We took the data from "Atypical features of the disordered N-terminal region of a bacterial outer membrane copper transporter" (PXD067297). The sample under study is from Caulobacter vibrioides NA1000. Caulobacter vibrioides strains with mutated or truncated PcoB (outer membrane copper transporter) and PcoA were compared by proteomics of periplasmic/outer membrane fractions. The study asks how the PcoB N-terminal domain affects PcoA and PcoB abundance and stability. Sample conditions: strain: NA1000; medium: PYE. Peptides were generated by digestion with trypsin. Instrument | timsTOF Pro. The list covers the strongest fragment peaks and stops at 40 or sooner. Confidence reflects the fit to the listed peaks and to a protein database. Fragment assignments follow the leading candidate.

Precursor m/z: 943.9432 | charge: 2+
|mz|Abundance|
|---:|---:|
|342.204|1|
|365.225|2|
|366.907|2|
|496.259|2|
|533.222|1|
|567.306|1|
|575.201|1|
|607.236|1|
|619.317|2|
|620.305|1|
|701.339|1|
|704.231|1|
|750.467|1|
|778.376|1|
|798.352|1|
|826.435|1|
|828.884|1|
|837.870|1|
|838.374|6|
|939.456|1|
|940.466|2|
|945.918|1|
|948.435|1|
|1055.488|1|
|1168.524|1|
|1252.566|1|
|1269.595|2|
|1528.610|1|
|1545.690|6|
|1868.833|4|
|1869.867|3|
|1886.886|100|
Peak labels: b3 342.204, y3 365.225, y4 496.259, y5 567.306, b6-H2O 701.339, y14^2 837.870, y8 939.456, b8 948.435, y10 1168.524, y11-NH3 1252.566, y11 1269.595, y13 1545.690, precursor 1886.886
Peptide: IVEFETNDDEKAMFAK
Probability: 90%
Alternatives: none close
Calculated monoisotopic mass: 1885.8768 Da; Intensity explained: 79%; Bond coverage: 8 of 15; From protein: Malate dehydrogenase (mdh, B8GVT2); Location: 285-300; Order taken from the database: I1-V2, F4-E5, N7-D8, D9-K11, F14-K16